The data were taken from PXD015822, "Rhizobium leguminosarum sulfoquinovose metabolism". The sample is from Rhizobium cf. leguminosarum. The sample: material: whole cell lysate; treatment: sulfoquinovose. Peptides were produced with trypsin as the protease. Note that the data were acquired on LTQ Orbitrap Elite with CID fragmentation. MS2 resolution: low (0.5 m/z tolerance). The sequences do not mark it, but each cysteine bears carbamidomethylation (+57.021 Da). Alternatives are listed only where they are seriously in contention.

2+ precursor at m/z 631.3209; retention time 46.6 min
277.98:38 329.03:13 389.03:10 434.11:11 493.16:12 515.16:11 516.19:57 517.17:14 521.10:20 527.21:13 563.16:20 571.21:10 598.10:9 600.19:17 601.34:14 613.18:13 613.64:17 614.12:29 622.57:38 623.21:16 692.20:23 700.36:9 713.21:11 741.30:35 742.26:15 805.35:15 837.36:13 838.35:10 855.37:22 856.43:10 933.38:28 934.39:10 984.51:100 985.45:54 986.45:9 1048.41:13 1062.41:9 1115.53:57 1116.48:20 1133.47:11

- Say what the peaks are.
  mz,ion
277.98,y2
329.03,b3
389.03,y3-H2O
515.16,b4
521.10,y4
600.19,a5
622.57,parent-H2O++
741.30,b6
742.26,b6 iso1
837.36,b7-H2O
855.37,b7
856.43,b7 iso1
933.38,y7
934.39,y7 iso1
984.51,b8
985.45,b8 iso1
1048.41,y8
1115.53,b9
1116.48,b9 iso1

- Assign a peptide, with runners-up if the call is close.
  {"GRDWIINEMK": "99%"}

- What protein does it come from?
  NADH-quinone oxidoreductase subunit NuoF (nuoF, A0ACD5F8I1, Rhizobium leguminosarum), residues 39 to 48 (shared; other genes: 2).